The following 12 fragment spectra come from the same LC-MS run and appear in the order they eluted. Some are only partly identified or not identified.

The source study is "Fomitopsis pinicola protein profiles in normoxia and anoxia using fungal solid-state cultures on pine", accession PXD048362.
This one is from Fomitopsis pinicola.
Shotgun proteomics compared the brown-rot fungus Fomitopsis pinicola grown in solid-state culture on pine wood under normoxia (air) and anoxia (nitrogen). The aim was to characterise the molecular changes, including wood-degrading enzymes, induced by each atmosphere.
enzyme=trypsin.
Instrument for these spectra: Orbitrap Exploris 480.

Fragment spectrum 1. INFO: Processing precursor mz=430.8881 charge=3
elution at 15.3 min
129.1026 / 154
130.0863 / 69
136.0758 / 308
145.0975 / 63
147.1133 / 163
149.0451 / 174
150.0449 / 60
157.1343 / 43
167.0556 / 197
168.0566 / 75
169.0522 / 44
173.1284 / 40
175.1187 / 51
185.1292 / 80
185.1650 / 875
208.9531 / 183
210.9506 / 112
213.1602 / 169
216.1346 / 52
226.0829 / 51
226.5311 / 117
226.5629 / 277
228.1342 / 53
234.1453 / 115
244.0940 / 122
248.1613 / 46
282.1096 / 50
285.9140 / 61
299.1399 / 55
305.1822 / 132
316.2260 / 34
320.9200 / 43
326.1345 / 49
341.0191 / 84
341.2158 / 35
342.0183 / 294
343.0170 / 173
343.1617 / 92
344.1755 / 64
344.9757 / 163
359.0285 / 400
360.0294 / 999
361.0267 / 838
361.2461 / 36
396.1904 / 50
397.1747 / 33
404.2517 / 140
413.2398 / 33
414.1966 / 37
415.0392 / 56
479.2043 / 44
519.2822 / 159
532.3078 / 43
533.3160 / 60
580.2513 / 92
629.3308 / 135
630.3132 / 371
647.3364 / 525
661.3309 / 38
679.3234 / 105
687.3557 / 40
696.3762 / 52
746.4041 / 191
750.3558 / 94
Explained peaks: none made
Match: unidentified
Seems to contain ions of: LVQDVASK [z=2] - y1 147.1133, b2 213.1602, y2 234.1453, y3 305.1822, b3 341.2158, y4 404.2517, y6 647.3364, y7 746.4041

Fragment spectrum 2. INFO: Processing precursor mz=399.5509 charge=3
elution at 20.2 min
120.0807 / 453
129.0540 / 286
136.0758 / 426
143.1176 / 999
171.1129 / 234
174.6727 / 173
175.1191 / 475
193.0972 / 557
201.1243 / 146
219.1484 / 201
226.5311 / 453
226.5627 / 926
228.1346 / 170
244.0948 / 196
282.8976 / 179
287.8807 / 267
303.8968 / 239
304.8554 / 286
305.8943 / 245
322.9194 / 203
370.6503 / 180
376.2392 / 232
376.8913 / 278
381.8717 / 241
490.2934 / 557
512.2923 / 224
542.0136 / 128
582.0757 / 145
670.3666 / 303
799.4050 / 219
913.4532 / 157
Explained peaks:
143.1176,a2
175.1191,y1
670.3666,y6
171.1129,b2
512.2923,y4
799.4050,y7
913.4532,y8
Match: AVLNEGTISHR - 0.95
Formula: C50H85N17O17 | Explained intensity: 27% | Bond coverage: 6 of 10

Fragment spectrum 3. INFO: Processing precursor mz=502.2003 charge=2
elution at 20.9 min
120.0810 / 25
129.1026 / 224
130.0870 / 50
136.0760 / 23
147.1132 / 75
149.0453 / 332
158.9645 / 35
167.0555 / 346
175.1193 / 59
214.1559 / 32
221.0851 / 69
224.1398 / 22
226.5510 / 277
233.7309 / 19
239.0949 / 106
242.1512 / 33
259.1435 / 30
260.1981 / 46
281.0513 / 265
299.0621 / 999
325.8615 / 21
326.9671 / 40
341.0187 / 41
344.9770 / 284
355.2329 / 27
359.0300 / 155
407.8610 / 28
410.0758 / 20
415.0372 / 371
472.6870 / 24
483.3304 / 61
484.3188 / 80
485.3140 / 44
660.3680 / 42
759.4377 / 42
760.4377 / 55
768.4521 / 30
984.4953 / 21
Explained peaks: none made
Match: unidentified

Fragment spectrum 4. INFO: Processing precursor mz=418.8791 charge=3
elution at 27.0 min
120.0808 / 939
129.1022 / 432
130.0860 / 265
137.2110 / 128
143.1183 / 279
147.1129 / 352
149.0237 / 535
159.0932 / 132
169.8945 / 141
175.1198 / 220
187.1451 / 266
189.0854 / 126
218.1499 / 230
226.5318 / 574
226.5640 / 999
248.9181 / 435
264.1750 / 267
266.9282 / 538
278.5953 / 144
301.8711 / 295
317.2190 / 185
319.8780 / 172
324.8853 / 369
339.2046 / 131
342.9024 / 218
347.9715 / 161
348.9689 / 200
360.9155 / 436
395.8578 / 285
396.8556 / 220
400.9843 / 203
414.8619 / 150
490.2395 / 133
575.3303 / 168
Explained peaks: none made
Match: no reliable match

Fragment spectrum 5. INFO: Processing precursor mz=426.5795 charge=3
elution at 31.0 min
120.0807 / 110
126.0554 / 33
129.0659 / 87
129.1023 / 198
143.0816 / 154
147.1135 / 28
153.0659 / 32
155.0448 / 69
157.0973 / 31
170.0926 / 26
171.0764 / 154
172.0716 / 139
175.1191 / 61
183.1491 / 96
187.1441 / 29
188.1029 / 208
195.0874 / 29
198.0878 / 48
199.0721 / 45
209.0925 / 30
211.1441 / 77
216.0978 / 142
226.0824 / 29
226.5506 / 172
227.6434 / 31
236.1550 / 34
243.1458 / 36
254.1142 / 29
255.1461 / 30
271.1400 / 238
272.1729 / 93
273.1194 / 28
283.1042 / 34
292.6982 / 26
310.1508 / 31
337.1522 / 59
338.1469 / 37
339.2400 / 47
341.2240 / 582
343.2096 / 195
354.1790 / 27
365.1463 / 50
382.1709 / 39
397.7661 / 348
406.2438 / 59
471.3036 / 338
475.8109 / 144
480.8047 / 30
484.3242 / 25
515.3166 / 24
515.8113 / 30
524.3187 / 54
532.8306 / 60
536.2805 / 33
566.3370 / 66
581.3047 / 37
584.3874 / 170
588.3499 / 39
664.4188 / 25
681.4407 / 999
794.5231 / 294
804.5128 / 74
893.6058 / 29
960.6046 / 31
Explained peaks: none made
Match: not identified
Seems to contain ions of: NTNGVLPLKAPR [z=3] - y1 175.1191, b2 216.0978, y2 272.1729, y3 343.2096, y4 471.3036, y5 584.3874, y6 681.4407, y7 794.5231

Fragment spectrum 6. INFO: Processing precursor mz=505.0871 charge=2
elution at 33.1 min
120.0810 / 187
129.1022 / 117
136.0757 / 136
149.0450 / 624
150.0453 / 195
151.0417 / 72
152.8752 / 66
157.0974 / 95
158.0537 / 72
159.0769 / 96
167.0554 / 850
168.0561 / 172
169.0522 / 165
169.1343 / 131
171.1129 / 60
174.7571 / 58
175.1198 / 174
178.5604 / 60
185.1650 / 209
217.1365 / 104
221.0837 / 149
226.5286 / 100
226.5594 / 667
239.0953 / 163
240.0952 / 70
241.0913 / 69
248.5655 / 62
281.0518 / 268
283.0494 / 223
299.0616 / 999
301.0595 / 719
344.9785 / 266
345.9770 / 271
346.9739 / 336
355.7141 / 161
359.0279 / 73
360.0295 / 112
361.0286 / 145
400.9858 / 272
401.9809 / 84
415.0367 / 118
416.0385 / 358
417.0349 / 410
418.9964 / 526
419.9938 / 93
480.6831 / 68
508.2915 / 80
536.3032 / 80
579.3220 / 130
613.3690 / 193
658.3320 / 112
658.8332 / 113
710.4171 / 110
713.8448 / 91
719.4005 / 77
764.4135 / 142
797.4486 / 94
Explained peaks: none made
Match: not identified

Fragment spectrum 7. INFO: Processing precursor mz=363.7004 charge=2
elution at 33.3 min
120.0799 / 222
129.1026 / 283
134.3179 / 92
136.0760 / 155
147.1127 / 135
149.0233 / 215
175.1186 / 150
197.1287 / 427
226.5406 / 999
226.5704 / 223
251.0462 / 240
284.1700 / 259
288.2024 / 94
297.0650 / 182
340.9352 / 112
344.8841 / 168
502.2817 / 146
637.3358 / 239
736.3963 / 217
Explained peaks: none made
Match: no reliable match

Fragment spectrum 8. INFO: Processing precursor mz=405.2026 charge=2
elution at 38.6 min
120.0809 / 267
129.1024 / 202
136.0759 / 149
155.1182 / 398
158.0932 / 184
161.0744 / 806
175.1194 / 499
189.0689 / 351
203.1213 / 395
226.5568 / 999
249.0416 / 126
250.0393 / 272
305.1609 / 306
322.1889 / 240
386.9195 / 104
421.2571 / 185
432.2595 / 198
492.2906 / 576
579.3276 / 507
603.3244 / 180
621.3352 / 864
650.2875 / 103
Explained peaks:
621.3352,y5
161.0744,a2
492.2906,y4
175.1194,y1
189.0689,b2
305.1609,y2-NH3
120.0809,immonium F
322.1889,y2
421.2571,y3
158.0932,y1-NH3
603.3244,y5-H2O
Match: GMEAVFR - 0.95
Formula: C35H56N10O10S | Explained intensity: 56% | Bond coverage: 5 of 6

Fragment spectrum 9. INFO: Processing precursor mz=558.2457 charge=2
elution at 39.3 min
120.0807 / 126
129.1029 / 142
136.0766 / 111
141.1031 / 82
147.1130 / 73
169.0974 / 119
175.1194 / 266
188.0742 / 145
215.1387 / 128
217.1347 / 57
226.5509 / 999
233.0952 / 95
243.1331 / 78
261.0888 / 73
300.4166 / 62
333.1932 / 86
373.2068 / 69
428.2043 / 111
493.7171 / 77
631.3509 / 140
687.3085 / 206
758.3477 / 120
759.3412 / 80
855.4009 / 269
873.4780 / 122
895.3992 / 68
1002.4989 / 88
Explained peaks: none made
Match: not identified

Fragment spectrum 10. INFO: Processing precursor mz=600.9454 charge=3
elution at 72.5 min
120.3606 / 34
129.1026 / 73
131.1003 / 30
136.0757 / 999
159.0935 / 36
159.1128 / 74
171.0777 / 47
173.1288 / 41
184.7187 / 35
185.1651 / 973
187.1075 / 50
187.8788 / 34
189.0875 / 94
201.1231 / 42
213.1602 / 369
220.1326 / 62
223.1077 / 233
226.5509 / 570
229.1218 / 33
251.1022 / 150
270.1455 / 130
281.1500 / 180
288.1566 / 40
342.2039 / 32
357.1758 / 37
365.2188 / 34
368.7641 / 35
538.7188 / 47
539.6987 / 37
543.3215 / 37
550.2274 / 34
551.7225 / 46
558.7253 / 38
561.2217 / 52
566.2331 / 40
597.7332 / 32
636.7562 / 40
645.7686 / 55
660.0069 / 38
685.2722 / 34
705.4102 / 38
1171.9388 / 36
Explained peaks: none made
Match: unassigned

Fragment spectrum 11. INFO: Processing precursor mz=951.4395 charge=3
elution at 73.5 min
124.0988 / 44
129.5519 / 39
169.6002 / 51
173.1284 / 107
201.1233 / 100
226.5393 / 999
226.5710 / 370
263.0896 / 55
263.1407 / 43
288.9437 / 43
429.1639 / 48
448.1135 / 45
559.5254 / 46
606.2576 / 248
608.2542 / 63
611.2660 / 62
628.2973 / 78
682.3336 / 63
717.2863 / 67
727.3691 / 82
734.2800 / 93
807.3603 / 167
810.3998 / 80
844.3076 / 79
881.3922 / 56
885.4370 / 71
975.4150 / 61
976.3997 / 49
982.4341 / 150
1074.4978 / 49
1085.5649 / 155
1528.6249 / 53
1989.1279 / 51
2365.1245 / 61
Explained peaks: none made
Match: no reliable match

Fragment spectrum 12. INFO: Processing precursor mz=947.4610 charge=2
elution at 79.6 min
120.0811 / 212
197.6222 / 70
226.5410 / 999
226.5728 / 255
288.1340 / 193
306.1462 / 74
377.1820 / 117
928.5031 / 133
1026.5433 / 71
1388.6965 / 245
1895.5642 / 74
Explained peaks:
1388.6965,y12
120.0811,immonium F
288.1340,b3-H2O
928.5031,y8
377.1820,b4
306.1462,b3
Match: ASFAEPFSEPVVDIEEK - 0.90
Formula: C86H128N18O30 | Explained intensity: 40% | Bond coverage: 4 of 16